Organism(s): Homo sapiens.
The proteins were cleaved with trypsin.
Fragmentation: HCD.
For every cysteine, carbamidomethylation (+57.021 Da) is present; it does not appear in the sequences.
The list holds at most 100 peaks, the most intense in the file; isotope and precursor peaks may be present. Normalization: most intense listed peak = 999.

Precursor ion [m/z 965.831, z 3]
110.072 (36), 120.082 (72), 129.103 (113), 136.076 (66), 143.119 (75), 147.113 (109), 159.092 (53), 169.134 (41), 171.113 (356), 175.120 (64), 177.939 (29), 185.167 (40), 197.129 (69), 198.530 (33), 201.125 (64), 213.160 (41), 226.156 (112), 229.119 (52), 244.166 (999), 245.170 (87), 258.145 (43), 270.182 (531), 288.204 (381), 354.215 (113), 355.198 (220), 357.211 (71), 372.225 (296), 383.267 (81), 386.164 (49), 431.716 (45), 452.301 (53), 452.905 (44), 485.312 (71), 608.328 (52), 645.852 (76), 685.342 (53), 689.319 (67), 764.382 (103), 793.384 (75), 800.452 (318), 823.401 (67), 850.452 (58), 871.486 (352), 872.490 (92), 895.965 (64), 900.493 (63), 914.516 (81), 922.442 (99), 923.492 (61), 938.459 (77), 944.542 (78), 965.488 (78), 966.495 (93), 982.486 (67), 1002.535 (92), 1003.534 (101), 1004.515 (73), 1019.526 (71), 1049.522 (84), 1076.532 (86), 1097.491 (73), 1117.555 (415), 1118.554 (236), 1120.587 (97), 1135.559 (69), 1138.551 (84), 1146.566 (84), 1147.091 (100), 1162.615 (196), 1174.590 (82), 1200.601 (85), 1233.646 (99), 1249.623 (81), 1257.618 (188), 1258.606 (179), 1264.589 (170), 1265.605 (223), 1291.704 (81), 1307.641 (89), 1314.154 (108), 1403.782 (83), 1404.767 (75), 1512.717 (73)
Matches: {"AVVISGAGKMFTAGIDLM[Oxidation]DMASDILQPK": "firm, 99%"}
Modifications: oxidation on M18
Monoisotopic mass: 2894.4592 Da
Bond coverage: 18 of 27
Protein match: Delta(3,5)-Delta(2,4)-dienoyl-CoA isomerase, mitochondrial (ECH1, Q13011)
Measured neutral mass: 2894.471 Da
Assignments:
* 147.11 = y1
* 244.17 = y2
* 372.23 = y3
* 485.31 = y4
* 357.21 = y6 2+
* 800.45 = y7
* 871.49 = y8
* 1002.54 = y9
* 1117.56 = y10
* 1264.59 = y11
* 171.11 = b2
* 270.18 = b3
* 383.27 = b4
* 914.52 = b10
* 1162.62 = b12
* 1233.65 = b13
* 645.85 = b14 2+
* 1403.78 = b15
* 129.10 = y1-H2O
* 226.16 = y2-H2O
* 354.22 = y3-H2O
* 355.20 = y3-NH3
* 1200.60 = y11-CH4SO
* 823.40 = y15-NH3 2+
* 982.49 = y18-H2O 2+
* 608.33 = b13-H2O 2+
* 938.46 = b19-H2O 2+
* 143.12 = a2
* 185.17 = int. VI-CO
* 201.13 = int. IS
* 213.16 = int. VI
* 229.12 = int. ID
* 258.15 = int. ISG
* 120.08 = F immonium
* 245.17 = y2 isotope
* 872.49 = y8 isotope
* 1003.53 = y9 isotope
* 1118.55 = y10 isotope